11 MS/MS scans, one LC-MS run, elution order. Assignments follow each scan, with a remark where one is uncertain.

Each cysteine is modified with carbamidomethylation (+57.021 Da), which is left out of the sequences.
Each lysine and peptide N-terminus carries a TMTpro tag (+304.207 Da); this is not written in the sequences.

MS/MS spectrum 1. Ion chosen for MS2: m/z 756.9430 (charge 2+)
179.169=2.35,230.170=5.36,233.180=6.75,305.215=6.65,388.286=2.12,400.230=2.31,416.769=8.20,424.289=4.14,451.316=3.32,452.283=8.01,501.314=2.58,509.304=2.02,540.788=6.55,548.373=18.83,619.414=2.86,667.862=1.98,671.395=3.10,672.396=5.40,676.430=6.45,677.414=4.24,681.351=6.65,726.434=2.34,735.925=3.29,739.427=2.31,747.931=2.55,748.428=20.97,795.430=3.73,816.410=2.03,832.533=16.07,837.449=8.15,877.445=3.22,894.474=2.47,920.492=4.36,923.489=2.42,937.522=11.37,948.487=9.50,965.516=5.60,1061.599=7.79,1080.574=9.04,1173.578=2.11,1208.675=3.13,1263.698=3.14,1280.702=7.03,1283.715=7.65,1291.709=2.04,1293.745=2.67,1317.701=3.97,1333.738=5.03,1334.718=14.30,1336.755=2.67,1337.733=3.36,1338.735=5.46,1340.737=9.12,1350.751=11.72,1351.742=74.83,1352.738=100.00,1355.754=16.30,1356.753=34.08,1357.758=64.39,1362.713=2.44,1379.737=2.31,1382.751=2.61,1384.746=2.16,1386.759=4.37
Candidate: FGGDRGAPK, firm
Explained intensity: 25% | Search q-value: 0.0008 | Protein: Myelin basic protein (MBP, P02686) | Specificity: one end was not made by the enzyme
Assigned peaks:
  305.215 tag ion
  416.769 y5(2+)
  424.289 a1
  451.316 y1
  452.283 b1
  509.304 b2
  548.373 y2
  619.414 y3
  676.430 y4
  681.351 b4
  747.931 parent-H2O(2+)
  748.428 parent-NH3(2+)
  832.533 y5
  837.449 b5
  877.445 b6-NH3
  894.474 b6
  937.522 a7
  948.487 b7-NH3
  965.516 b7
  1061.599 y8

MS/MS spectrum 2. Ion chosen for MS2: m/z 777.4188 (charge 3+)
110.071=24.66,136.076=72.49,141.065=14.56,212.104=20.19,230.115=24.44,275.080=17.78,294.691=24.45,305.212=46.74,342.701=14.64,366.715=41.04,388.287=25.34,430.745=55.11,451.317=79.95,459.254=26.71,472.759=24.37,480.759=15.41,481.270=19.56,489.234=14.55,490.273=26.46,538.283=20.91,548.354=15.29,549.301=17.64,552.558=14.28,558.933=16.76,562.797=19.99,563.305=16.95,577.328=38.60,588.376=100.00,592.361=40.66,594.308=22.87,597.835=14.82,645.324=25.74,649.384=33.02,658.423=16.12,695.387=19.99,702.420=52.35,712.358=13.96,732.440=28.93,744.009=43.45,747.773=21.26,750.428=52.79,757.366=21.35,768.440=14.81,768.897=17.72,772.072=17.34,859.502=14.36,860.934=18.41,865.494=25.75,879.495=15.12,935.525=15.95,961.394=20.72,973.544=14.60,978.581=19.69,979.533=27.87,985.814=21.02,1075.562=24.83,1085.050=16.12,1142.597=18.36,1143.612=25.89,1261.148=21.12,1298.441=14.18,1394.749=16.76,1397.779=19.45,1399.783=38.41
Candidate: no peptide assigned

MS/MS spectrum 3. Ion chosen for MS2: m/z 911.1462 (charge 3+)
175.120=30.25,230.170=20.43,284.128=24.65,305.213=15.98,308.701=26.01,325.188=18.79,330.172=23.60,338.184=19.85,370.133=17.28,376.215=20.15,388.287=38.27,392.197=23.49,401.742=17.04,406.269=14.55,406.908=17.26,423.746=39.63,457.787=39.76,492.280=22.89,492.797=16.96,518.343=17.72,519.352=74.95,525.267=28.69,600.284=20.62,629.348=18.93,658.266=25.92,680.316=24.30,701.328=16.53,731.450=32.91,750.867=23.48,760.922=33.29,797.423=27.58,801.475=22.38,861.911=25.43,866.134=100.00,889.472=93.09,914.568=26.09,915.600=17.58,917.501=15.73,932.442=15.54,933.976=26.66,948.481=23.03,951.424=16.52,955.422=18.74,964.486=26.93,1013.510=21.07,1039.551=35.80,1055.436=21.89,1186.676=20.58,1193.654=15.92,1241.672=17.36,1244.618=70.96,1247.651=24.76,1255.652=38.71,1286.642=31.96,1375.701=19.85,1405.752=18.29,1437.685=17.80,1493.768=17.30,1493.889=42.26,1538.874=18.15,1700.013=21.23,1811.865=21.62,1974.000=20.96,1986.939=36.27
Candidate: TLPNAICVGAGDKPM[Oxidation]NEYR at M+1, fair / TLPNAICVGAGDKP[Oxidation]MNEYR at M+1, speculative
Protein: Dedicator of cytokinesis protein 2 (DOCK2, Q92608)
Assigned peaks for the first candidate:
  175.120 y1
  338.184 y2
  406.269 b1
  519.352 b2
  629.348 y7(2+)
  750.867 y10(2+)
  801.475 b5
  914.568 b6
  1493.768 y11-CH4SO

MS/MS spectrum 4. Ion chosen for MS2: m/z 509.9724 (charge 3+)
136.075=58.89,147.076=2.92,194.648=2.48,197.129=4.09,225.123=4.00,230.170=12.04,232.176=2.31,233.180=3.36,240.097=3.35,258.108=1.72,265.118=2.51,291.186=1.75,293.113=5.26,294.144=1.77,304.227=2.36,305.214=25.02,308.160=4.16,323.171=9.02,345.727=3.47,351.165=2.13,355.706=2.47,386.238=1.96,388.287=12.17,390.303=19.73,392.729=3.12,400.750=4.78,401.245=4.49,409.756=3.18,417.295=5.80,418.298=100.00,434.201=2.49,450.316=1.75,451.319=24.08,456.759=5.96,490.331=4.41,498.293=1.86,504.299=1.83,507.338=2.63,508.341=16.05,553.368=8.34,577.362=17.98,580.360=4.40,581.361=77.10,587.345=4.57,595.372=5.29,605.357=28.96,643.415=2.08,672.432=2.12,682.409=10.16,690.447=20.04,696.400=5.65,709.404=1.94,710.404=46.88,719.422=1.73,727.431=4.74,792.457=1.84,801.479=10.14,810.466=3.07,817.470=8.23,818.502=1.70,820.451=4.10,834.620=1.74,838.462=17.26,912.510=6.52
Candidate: LYEQLS[Dehydrated]GK, good
Explained intensity: 75% | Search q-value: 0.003 | Protein: Phosphatidylethanolamine-binding protein 1 (PEBP1, P30086)
Assigned peaks:
  136.075 imm. Y
  240.097 int EQ-H2O
  258.108 int EQ
  265.118 int YE-CO
  293.113 int YE
  305.214 tag ion
  345.727 y4(2+)
  390.303 a1
  400.750 y5-H2O(2+)
  401.245 y5-NH3(2+)
  409.756 y5(2+)
  418.298 b1
  451.319 y1
  490.331 y2-H2O
  504.299 parent-NH3(3+)
  508.341 y2
  553.368 a2
  577.362 y3
  581.361 b2
  672.432 y4-H2O
  682.409 a3
  690.447 y4
  710.404 b3
  801.479 y5-NH3
  810.466 a4
  818.502 y5
  820.451 b4-H2O
  838.462 b4

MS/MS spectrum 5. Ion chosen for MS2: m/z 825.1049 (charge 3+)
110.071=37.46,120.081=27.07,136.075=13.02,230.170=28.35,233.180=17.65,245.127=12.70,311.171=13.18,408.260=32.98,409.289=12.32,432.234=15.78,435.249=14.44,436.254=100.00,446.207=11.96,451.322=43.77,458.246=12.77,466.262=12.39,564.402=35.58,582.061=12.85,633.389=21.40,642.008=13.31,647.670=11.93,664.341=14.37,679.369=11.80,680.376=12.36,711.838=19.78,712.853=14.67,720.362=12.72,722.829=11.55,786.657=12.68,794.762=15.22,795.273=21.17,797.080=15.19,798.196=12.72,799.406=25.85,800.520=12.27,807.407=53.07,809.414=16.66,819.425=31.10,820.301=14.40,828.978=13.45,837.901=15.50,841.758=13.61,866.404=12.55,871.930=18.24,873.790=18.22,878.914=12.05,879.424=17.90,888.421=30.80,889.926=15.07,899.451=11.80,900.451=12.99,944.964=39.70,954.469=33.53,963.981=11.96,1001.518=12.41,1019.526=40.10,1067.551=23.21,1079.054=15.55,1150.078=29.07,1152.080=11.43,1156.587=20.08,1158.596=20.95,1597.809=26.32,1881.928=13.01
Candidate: MPFPVNHGASSEDTLLK with a sodium ion in place of a proton (+21.982 Da) (unlocalised), speculative
Assigned peaks:
  110.071 imm. H
  120.081 imm. F
  311.171 int PVN
  408.260 a1
  436.254 b1
  451.322 y1
  564.402 y2
  647.670 y15(3+)
  680.376 b3
  799.406 y12(2+)
  819.425 parent-NH3(3+)
  1019.526 y16(2+)
  1597.809 y12

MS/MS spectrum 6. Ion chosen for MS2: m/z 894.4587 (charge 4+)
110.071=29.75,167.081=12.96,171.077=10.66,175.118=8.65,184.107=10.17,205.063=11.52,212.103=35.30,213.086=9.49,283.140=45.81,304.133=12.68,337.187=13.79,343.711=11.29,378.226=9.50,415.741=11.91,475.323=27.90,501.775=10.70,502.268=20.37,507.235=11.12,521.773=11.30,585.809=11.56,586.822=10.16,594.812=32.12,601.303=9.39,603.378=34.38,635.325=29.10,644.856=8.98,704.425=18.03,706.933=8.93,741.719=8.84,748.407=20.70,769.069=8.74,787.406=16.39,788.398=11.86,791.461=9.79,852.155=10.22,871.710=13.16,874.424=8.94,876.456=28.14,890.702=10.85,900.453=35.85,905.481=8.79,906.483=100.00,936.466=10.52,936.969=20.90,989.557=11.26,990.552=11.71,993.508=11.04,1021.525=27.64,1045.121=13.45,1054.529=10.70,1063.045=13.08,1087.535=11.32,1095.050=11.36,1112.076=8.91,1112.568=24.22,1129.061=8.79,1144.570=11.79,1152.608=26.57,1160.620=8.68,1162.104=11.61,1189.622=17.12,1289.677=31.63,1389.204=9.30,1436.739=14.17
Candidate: no reliable match

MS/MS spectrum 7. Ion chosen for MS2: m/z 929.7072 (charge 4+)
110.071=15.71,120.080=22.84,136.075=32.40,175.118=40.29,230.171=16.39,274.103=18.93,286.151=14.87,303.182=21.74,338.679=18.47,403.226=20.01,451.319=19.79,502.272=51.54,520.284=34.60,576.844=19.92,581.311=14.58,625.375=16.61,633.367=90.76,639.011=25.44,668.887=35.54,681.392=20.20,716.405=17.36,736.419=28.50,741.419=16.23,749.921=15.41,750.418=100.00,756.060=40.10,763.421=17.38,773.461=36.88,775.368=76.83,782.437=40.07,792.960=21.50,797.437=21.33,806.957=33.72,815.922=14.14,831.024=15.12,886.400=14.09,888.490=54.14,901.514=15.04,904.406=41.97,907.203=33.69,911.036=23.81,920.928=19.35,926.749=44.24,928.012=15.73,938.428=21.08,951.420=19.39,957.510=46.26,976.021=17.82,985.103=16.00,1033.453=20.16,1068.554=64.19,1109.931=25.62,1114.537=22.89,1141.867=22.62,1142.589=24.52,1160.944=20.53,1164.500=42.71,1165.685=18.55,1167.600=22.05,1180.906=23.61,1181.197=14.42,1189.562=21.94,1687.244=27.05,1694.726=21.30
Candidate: AFIHHELLAYLYSSADQSSLMEESADQAQR at M+1, firm
Explained intensity: 51% | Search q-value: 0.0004 | Protein: Dynamin-2 (DNM2, P50570)
Assigned peaks:
  110.071 imm. H
  120.080 imm. F
  136.075 imm. Y
  175.118 y1
  274.103 int SAD
  286.151 y2-NH3
  502.272 y4
  520.284 b6(2+)
  633.367 b8(2+)
  668.887 b9(2+)
  741.419 b10-H2O(2+)
  750.418 b10(2+)
  773.461 b4
  775.368 y7
  806.957 b11(2+)
  886.400 y8-H2O
  888.490 b12(2+)
  904.406 y8
  1033.453 y9
  1068.554 b16(2+)
  1114.537 b27(3+)
  1164.500 y10
  1180.906 b29(3+)
  1694.726 y15

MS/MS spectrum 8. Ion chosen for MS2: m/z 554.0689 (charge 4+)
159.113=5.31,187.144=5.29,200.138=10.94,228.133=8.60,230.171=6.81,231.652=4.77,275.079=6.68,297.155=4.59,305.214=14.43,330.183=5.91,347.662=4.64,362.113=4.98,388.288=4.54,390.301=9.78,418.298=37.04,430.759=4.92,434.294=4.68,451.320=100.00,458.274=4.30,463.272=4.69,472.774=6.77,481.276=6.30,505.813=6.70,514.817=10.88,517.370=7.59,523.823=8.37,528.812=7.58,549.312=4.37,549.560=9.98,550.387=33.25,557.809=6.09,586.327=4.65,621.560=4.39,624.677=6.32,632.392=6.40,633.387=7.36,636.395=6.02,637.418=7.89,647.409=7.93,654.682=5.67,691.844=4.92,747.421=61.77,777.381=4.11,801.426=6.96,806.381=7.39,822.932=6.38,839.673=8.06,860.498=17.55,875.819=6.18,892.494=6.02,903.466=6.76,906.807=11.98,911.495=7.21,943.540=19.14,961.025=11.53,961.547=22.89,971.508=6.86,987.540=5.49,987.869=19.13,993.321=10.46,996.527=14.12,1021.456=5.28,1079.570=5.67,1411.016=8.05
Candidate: IVDDLTINLCNSVK at M+1, firm
Explained intensity: 56% | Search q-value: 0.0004 | Protein: Collagen alpha-1(XII) chain (COL12A1, Q99715)
Assigned peaks:
  200.138 int IN-CO
  228.133 int IN
  275.079 int CN
  305.214 tag ion
  362.113 int CNS
  390.301 a1
  418.298 b1
  434.294 y1-NH3
  451.320 y1
  517.370 b2
  549.312 parent-H2O(4+)
  549.560 parent-NH3(4+)
  550.387 y2
  632.392 b3
  637.418 y3
  747.421 b4
  860.498 b5
  911.495 y5
  943.540 b6-H2O
  961.547 b6

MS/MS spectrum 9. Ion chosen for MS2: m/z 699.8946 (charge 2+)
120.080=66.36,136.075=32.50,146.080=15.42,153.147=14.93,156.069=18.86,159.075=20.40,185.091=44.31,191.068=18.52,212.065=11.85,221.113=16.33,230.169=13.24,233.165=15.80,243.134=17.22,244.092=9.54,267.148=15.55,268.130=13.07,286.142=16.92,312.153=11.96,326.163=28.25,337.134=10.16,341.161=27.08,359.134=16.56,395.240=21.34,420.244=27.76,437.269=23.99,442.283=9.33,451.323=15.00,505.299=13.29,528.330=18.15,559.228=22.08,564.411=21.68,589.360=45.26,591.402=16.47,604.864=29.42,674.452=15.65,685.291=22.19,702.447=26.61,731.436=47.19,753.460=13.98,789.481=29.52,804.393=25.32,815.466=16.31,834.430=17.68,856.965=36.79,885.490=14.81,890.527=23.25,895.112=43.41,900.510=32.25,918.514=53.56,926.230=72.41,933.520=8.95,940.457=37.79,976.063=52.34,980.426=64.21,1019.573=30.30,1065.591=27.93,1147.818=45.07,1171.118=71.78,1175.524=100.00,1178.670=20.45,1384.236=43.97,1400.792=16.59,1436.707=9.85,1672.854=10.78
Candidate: LGNLSEFLTT, firm
Explained intensity: 20% | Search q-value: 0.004 | Protein: Phosphorylase b kinase regulatory subunit alpha, liver isoform (PHKA2, P46019) | Specificity: one end was not made by the enzyme
Assigned peaks:
  120.080 imm. F
  221.113 y2
  589.360 b3
  674.452 a4
  702.447 b4
  789.481 b5
  890.527 a6
  900.510 b6-H2O
  918.514 b6
  1065.591 b7
  1178.670 b8

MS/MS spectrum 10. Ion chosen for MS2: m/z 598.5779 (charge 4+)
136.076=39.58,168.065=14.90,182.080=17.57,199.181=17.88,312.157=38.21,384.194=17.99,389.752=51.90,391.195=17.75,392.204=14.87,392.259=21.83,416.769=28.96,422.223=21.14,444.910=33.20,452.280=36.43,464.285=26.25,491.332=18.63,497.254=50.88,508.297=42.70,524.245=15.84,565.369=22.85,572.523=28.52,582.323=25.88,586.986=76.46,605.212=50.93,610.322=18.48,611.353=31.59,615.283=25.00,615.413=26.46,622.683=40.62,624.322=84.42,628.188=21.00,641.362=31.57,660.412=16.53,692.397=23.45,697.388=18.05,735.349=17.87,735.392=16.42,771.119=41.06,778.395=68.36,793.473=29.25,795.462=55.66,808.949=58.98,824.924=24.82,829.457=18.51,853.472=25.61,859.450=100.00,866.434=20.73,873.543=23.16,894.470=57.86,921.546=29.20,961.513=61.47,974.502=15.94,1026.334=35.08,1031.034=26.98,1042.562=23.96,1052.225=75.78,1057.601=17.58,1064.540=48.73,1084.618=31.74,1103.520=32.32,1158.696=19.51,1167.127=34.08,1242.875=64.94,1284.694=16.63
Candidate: FLEVQYLTGGLIEPDT[Dehydrated]PGR, speculative / FLEVQYLTGGLIEPD[Dehydrated]TPGR, speculative
Assigned peaks for the first candidate:
  136.076 imm. Y
  452.280 b1
  565.369 b2
  624.322 y6
  735.349 y7-H2O
  793.473 b4
  866.434 y8
  921.546 b5
  961.513 y9-H2O
  1084.618 b6

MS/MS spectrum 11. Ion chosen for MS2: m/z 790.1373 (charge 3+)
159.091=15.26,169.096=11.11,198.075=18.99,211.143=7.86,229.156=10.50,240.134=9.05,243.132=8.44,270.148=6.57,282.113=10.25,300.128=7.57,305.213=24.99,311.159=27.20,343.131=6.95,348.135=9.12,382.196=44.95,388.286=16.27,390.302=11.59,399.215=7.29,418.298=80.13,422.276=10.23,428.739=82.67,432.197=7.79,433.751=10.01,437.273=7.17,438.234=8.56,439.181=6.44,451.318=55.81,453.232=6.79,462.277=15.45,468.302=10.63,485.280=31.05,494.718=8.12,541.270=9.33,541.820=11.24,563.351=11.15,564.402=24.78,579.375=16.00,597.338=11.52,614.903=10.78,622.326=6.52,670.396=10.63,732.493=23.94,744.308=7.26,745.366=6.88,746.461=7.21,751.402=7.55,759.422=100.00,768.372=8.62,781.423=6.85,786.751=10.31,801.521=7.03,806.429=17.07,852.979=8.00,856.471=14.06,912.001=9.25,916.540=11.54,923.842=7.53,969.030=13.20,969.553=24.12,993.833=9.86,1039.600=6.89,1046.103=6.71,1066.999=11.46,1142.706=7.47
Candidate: LPEDPLLSGLLDS[Dehydrated]PALK, fair / LPEDPLLSGLLD[Dehydrated]SPALK, speculative
Protein: Fatty acid synthase (FASN, P49327)
Assigned peaks for the first candidate:
  305.213 tag ion
  390.302 a1
  418.298 b1
  439.181 int PEDP
  451.318 y1
  564.402 y2
  732.493 y4
  759.422 b4
  801.521 y5
  856.471 b5
  916.540 y6
  969.553 b6
  1142.706 y8

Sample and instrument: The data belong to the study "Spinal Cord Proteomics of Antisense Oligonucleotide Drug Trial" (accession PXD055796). The specimen is from Homo sapiens. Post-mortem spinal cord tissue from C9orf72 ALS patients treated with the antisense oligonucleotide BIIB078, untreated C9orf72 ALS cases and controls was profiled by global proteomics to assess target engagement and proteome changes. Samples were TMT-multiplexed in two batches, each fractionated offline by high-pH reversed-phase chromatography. Conditions of this sample: run type: fraction series; material: spinal cord tissue; extract: high-pH reversed-phase peptide fraction; fraction: 05. Peptides were generated by digestion with trypsin. The peptide ions were fragmented by HCD; the mass spectrometer was Orbitrap Astral.